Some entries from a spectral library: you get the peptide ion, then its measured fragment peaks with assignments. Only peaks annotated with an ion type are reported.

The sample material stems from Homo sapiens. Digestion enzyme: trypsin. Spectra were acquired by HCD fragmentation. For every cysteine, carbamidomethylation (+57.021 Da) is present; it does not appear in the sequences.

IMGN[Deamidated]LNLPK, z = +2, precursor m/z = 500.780
756.42 = 100% "y7"; 217.14 = 72% "a2"; 887.46 = 46% "y8"; 244.17 = 30% "y2"; 584.38 = 18% "y5"; 245.13 = 10% "b2"; 699.40 = 9% "y6"; 471.29 = 7% "y4";
357.25 = 7% "y3"; 644.31 = 7% "b6"; 226.15 = 5% "y2-18"; 400.18 = 5% "int(GN[Deamidated]LN)"; 228.13 = 4% "int(LN)"; 739.40 = 3% "y7-17"; 129.10 = 3% "y1-18"; 616.31 = 3% "a6";
147.11 = 3% "y1"; 627.28 = 3% "b6-17"; 343.16 = 3% "int(N[Deamidated]LN)"; 286.14 = 2% "int(GN[Deamidated]L)"; 870.44 = 2% "y8-17"; 302.15 = 2% "b3"; 444.24 = 2% "y8^2"; 454.27 = 2% "y4-17";
626.30 = 2% "b6-18"; 200.14 = 2% "int(LN-28)"; 417.18 = 2% "b4"; 456.25 = 2% "int(N[Deamidated]LNL)"
Match confidence: near certain, 99%